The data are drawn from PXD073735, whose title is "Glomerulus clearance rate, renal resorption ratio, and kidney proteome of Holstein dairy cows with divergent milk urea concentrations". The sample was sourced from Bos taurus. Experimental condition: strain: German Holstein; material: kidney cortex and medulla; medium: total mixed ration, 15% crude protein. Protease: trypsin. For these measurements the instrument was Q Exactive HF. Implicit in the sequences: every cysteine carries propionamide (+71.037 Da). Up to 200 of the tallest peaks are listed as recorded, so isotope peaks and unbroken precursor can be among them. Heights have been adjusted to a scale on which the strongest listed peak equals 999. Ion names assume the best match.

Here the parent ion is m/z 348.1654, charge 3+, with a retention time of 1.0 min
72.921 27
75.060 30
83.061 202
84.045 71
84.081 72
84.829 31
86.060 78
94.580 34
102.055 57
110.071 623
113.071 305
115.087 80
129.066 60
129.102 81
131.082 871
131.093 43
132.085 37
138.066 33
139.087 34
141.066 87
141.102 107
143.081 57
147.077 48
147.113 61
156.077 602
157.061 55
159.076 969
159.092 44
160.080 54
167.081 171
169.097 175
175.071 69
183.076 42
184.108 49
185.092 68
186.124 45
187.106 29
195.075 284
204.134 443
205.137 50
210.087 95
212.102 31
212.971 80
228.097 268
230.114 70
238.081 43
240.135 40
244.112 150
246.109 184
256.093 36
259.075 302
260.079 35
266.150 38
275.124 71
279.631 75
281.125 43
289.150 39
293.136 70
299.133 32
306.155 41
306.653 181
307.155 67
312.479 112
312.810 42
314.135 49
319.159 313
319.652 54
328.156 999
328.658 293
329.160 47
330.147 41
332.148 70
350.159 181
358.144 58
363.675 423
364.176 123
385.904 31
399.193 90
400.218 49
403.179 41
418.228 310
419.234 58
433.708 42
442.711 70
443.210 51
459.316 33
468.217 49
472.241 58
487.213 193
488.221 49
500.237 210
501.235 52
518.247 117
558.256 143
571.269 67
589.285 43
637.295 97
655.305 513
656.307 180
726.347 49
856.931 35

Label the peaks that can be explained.
328.156: y6(2+); 159.076: b2; 131.082: a2; 110.071: imm H; 156.077: y1; 655.305: y6; 363.675: y7(2+); 328.658: y6(2+) iso1; 228.097: b3-H2O; 500.237: int PAHGH; 487.213: y4; 246.109: b3; 350.159: y3; 656.307: y6 iso1; 169.097: int AP; 244.112: y4(2+); 558.256: y5; 364.176: y7(2+) iso1; 141.102: int AP-CO; 399.193: y8(2+); 141.066: b2-H2O; 115.087: int AA-CO; 279.631: y5(2+); 275.124: y2-H2O; 332.148: y3-H2O; 230.114: int SAA; 293.136: y2; 442.711: y9(2+); 175.071: int SS; 143.081: int AA; 157.061: int SS-H2O; 160.080: b2 iso1; 443.210: y9(2+) iso1; 488.221: y4 iso1; 726.347: y7; 147.077: int SS-CO; 329.160: y6(2+) iso2; 433.708: y9-H2O(2+); 306.155: int PAH; 240.135: int AAP; 132.085: a2 iso1; 138.066: y1-H2O; 299.133: b4-H2O; 212.102: int SAA-H2O

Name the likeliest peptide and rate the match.
ASSAAPAHGHH
Match confidence: 99%

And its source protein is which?
ATP synthase F(0) complex subunit j, mitochondrial (ATP5MJ, P14790), residues 50 to 60.